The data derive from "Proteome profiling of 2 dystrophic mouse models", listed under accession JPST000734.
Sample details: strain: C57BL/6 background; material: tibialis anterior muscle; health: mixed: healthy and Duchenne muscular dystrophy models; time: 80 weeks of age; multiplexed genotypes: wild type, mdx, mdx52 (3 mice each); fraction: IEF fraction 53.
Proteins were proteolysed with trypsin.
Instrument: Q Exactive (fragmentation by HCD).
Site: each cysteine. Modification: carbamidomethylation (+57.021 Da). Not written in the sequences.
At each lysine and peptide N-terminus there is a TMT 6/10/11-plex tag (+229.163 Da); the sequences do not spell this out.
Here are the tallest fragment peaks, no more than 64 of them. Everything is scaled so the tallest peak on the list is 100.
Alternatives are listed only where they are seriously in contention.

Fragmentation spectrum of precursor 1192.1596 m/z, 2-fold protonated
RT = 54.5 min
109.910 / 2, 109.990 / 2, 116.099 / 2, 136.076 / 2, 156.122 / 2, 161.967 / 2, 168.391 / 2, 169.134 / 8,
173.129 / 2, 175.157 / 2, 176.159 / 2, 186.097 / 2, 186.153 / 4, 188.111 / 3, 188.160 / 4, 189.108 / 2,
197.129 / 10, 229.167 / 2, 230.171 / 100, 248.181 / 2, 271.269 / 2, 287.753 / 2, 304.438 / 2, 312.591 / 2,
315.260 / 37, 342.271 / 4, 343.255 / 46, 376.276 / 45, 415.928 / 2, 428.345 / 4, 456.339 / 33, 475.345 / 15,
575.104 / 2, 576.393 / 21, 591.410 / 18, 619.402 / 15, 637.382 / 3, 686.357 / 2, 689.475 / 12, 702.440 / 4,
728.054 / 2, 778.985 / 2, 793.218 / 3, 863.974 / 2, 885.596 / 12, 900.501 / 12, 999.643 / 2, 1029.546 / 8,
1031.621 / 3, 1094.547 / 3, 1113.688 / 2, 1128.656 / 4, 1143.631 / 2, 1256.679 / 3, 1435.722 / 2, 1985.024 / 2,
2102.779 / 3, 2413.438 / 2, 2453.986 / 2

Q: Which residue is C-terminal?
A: Residue: lysine (K).

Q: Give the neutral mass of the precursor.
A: The m/z less the proton mass (1.00728), all multiplied by 2, is 2382.305 Da.

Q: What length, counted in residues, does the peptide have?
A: Its length is 16 residues.

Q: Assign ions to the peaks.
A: y1+ = 376.276; y2+ = 475.345; y3+ = 576.393; y4+ = 689.475; y6+ = 885.596; y7+ = 999.643; y8+ = 1113.688; b1+ = 343.255; b2+ = 456.339; b3+ = 619.402; b4-CH4SO+ = 702.440; a1+ = 315.260; a2+ = 428.345; a3+ = 591.410; int. PV-CO = 169.134; int. PV = 197.129; immonium Y = 136.076; intact tag = 230.171

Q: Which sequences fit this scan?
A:
  ILYM[Oxidation]M[Oxidation]DEINNPVLTVK - secure, 99%

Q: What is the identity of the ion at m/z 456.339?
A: mz=456.339; ion=b2+; description=the first 2 residues (IL), charge 1+